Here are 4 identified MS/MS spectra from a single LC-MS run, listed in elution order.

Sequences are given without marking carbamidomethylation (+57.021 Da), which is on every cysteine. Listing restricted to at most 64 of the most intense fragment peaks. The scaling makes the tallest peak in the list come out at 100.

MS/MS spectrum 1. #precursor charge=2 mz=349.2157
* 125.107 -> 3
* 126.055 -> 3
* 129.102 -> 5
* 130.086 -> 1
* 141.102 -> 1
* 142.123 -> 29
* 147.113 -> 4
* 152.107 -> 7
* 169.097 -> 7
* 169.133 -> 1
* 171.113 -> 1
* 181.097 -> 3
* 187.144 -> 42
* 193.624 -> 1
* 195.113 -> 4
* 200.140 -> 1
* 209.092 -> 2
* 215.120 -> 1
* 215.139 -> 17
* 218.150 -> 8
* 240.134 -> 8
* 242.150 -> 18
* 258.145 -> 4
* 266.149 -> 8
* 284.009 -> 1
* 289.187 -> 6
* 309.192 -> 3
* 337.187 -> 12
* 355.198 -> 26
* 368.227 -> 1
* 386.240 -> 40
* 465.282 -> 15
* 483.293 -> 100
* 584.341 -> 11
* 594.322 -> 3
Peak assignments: y1 at 147.113, y2 at 218.150, y3 at 289.187, y4 at 386.240, y4²⁺ at 193.624, y5 at 483.293, y5²⁺ at 242.150, y6 at 584.341, b2 at 215.139, y1-H2O at 129.102, y1-NH3 at 130.086, y2-H2O at 200.140, y4-H2O at 368.227, a2 at 187.144, int. PA-CO at 141.102, int. PA at 169.097, int. PP at 195.113, int. PAA at 240.134, int. PPA at 266.149, int. PPAA at 337.187
ID: ITPPAAK - 99%
Mods: none | Calculated mass: 696.4170 Da | Mass error: -0.3 ppm | Residues the ladder does not order: none

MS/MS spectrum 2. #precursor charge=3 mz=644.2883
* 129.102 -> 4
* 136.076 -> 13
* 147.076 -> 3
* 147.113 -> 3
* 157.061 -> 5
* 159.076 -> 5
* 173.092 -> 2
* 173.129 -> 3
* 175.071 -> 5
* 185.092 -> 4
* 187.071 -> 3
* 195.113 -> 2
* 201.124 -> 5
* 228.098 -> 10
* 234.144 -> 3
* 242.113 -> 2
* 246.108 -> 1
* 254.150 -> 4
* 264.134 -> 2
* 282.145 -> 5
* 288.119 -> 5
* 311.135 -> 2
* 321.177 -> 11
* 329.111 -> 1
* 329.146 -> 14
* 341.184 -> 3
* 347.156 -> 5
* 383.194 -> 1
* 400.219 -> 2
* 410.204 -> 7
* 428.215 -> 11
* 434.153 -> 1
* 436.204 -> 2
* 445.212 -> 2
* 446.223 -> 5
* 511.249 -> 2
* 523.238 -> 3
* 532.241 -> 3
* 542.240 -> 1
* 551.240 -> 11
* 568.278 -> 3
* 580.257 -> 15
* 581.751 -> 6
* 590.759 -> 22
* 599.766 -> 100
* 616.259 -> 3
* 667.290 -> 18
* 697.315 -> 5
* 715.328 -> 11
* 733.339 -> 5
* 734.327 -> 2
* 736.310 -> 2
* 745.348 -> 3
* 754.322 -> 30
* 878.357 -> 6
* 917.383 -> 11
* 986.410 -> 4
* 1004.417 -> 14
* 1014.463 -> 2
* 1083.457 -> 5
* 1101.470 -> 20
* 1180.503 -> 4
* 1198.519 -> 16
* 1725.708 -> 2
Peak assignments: y1 at 147.113, y2 at 234.144, y3 at 321.177, y4 at 436.204, y5 at 523.238, y6 at 580.257, y7 at 667.290, y8 at 754.322, y9 at 917.383, y10 at 1004.417, y11 at 1101.470, y11²⁺ at 551.240, y12 at 1198.519, y12²⁺ at 599.766, b2 at 175.071, b3 at 246.108, b4 at 347.156, b5 at 446.223, b8 at 733.339, y1-H2O at 129.102, y8-H2O at 736.310, y10-H2O at 986.410, y11-H2O at 1083.457, y12-H2O at 1180.503, y12-H2O²⁺ at 590.759, b2-H2O at 157.061, b3-H2O at 228.098, b4-H2O at 329.146, b5-H2O at 428.215, b8-H2O at 715.328, a2 at 147.076, int. SA at 159.076, int. AT at 173.092, int. TV-CO at 173.129, int. PS at 185.092, int. GE at 187.071, int. PP at 195.113, int. TV at 201.124, int. PPS-H2O at 264.134, int. PPS at 282.145, int. TGE at 288.119, int. PPSY at 445.212, int. PPSYS at 532.241, immonium Y at 136.076
ID: SSATVTGEPPSYSSGSDSSK - 99%
Mods: none | Calculated mass: 1929.8440 Da | Mass error: -0.5 ppm | Residues the ladder does not order: T6-E8

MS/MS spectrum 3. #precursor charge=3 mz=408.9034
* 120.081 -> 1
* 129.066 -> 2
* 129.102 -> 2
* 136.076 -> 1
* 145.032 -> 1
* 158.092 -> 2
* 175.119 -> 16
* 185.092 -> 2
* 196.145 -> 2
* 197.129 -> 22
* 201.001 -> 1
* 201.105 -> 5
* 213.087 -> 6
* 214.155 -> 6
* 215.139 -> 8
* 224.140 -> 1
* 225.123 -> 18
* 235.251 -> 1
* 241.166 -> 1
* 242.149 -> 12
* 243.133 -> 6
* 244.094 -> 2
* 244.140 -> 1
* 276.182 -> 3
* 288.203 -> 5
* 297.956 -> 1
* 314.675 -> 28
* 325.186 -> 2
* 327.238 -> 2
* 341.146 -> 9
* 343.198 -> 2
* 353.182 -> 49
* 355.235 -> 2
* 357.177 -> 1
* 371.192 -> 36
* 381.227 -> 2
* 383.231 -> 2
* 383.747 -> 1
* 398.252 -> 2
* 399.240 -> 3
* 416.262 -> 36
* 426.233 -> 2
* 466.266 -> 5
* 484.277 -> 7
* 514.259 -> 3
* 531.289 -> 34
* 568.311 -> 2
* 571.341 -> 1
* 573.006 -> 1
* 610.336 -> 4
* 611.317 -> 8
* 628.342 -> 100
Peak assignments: y1 at 175.119, y2 at 288.203, y3 at 416.262, y4 at 531.289, y5 at 628.342, y5²⁺ at 314.675, b2 at 243.133, b3 at 371.192, b4 at 484.277, y1-NH3 at 158.092, y3-H2O at 398.252, y4-NH3 at 514.259, y5-H2O at 610.336, y5-NH3 at 611.317, b2-H2O at 225.123, b3-H2O at 353.182, b4-H2O at 466.266, a2 at 215.139, a3 at 343.198, int. PD-CO at 185.092, int. PD at 213.087, int. LQ-CO at 214.155, int. LQ at 242.149, int. DQ at 244.094, int. PDQ at 341.146, int. LQL at 355.235, int. DQL at 357.177
ID: ELQLIPDQLR - 99%
Mods: none | Calculated mass: 1223.6874 Da | Mass error: +0.8 ppm | Residues the ladder does not order: E1-L2

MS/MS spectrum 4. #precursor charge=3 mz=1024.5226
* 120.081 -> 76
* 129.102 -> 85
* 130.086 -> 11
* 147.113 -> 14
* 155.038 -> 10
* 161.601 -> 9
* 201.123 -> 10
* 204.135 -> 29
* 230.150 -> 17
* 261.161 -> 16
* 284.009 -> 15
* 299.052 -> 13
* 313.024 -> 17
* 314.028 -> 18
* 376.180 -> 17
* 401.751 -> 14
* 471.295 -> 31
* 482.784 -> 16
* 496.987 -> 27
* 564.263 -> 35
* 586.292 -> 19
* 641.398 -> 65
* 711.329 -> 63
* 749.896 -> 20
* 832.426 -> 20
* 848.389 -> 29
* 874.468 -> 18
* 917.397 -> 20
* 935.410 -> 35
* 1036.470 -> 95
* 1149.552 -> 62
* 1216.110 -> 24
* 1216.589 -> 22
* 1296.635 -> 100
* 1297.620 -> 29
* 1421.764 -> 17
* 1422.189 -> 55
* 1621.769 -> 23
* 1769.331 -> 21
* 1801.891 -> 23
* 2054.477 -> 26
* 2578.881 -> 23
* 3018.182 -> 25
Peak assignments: y1 at 147.113, y2 at 204.135, y4 at 376.180, y6 at 564.263, y7 at 711.329, y8 at 848.389, y9 at 935.410, y10 at 1036.470, y11 at 1149.552, y12 at 1296.635, y17 at 1801.891, b2 at 230.150, b5 at 471.295, b7 at 641.398, y1-H2O at 129.102, y1-NH3 at 130.086, int. IS at 201.123, int. FL at 261.161, immonium F at 120.081
ID: TKGALGISFTFFGTSFLFITSHFTSGDGK - 99%
Mods: none | Calculated mass: 3070.5440 Da | Mass error: +0.6 ppm | Residues the ladder does not order: T1-K2, G3-L5, G6-I7, S8-F12, G13-L17, T24-S25, G26-D27

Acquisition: The material is from Homo sapiens. The enzyme used for digestion was trypsin. Fragmentation = HCD.